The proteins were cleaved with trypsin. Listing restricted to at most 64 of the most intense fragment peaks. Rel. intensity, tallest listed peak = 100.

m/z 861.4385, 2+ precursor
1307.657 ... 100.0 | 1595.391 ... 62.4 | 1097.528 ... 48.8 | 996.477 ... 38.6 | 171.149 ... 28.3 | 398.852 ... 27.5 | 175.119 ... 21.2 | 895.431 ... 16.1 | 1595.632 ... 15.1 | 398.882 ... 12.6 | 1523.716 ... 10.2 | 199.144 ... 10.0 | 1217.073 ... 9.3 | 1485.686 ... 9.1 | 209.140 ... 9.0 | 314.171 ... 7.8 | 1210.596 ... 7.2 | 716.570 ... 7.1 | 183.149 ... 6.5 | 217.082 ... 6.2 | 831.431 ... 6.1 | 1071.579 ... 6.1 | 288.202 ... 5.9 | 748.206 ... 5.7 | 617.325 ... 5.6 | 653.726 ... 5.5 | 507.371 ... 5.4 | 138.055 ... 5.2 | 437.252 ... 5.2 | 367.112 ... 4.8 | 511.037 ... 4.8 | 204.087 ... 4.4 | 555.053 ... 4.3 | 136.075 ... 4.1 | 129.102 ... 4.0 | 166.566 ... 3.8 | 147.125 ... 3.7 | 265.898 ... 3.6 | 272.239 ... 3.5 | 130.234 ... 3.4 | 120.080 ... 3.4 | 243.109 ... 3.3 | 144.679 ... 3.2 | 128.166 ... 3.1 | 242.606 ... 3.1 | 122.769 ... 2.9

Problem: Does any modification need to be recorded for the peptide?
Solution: The answer is no.

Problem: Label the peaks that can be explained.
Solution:
- y1 +R, 175.119
- y8, 895.431
- y9 +T, 996.477
- y10 +T, 1097.528
- y12 +PL, 1307.657
- b2 +VV, 199.144
- b3 +D, 314.171
- a2, 171.149
- internal-DT, 217.082

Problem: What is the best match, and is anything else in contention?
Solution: VVDTPLTTSTQSMVSR
Reliability: 99%

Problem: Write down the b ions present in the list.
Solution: b2 and b3.

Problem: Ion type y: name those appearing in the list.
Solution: y1, y8, y9, y10 and y12.

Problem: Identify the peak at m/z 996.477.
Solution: The peak at m/z 996.477 comes from y9, that is, the last 9 residues (TSTQSMVSR), charge 1+.

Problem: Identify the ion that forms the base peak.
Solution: The annotation at m/z 1307.657 is y12, which stands for the last 12 residues (PLTTSTQSMVSR), charge 1+.